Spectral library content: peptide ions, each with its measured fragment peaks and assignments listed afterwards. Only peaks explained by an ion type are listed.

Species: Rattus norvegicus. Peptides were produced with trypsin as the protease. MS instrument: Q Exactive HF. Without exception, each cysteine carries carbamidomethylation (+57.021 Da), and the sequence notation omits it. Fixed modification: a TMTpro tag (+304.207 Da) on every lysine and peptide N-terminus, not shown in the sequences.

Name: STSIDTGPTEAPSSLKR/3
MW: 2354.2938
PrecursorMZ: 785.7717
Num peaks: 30
175.119 3 y(1)
305.214 2 cleaved tag
392.246 3 b(1)
493.293 2 b(2)
580.325 4 b(3)
665.414 1 a(4)
675.399 1 b(4)-H2O
693.410 4 b(4)
808.436 14 b(5)
891.471 1 b(6)-H2O
894.567 1 y(5)
909.483 5 b(6)
948.494 3 b(7)-H2O
966.505 8 b(7)
974.594 4 y(6)-NH3
991.621 18 y(6)
1062.657 14 y(7)
1191.700 3 y(8)
1292.750 2 y(9)
1293.647 3 b(10)
1364.686 2 b(11)
1389.803 9 y(10)
1446.823 9 y(11)
1529.855 2 y(12)-H2O
1547.870 17 y(12)
1662.895 6 y(13)
1775.977 2 y(14)
1863.012 3 y(15)
1964.059 3 y(16)
2355.297 100 prec
Chance of being right: 0.99

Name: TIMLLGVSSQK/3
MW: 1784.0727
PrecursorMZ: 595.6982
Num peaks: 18
244.129 3 internal GVS
305.214 14 cleaved tag
406.262 7 b(1)
451.320 86 y(1)
519.346 22 b(2)
562.352 16 y(2)-NH3
579.378 19 y(2)
622.388 5 a(3)
649.383 5 y(3)-NH3
650.387 80 b(3)
666.410 24 y(3)
735.476 6 a(4)
753.443 37 y(4)
763.470 100 b(4)
876.554 24 b(5)
909.533 9 y(6)
933.576 57 b(6)
1032.649 3 b(7)
Chance of being right: 0.99